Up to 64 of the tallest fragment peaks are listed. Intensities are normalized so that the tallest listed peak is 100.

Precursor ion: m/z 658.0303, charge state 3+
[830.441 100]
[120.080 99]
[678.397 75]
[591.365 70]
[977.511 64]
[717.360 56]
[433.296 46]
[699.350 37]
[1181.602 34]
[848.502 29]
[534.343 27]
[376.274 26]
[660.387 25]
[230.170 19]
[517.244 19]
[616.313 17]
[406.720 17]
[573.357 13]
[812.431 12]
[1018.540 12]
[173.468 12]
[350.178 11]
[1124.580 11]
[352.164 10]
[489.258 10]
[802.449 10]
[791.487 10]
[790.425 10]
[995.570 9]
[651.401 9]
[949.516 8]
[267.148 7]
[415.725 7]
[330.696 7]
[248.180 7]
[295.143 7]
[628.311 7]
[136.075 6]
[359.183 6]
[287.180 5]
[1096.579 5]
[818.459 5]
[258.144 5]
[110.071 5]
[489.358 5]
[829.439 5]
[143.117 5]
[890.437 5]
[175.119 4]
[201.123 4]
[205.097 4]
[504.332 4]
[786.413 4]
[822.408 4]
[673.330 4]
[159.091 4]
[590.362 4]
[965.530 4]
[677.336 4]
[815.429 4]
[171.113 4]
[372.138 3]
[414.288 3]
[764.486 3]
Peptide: (tmt)-DGDVTLFFGLSGTGK(tmt) - 99%
Mods: a TMT 6/10/11-plex tag on the N-terminus and a TMT 6/10/11-plex tag on K15; Calculated monoisotopic mass: 1971.0719 Da; Precursor mass error: -1.4 ppm; From protein: Phosphoenolpyruvate carboxykinase (ATP) (CTHT_0044390, G0S935); Position in protein: 288-302; Organism: Chaetomium thermophilum; Observed mass: 1971.069 Da
Ions assigned:
| m/z | ion |
|---|---|
| 830.44 | b6 |
| 120.08 | immonium F |
| 678.40 | y5 |
| 591.37 | y4 |
| 977.51 | b7 |
| 717.36 | b5 |
| 433.30 | y2 |
| 699.35 | b5-H2O |
| 1181.60 | b9 |
| 848.50 | y7 |
| 534.34 | y3 |
| 376.27 | y1 |
| 660.39 | y5-H2O |
| 230.17 | whole tag |
| 517.24 | b3 |
| 616.31 | b4 |
| 573.36 | y4-H2O |
| 812.43 | b6-H2O |
| 1124.58 | b8 |
| 352.16 | internal FFG |
| 802.45 | a6 |
| 791.49 | y6 |
| 995.57 | y8 |
| 949.52 | a7 |
| 267.15 | internal FF-CO |
| 330.70 | y5-H2O^2 |
| 295.14 | internal FF |
| 287.18 | y4-H2O^2 |
| 1096.58 | a8 |
| 258.14 | internal GLS |
| 143.12 | internal GL-CO |
| 201.12 | internal VT |
| 205.10 | internal FG |
| 171.11 | internal GL |

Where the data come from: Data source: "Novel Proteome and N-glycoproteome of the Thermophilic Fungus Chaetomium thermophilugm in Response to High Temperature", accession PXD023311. The sample material stems from Thermochaetoides thermophila. The sample: strain: CGMCC 3.17990; material: mycelium; medium: CCM medium; time: 3 days growth; temperature: 30, 50 and 55 °C mixed in one TMT set; fraction: 10. Peptides were produced with trypsin as the protease. Which instrument and fragmentation? Q Exactive Plus and HCD.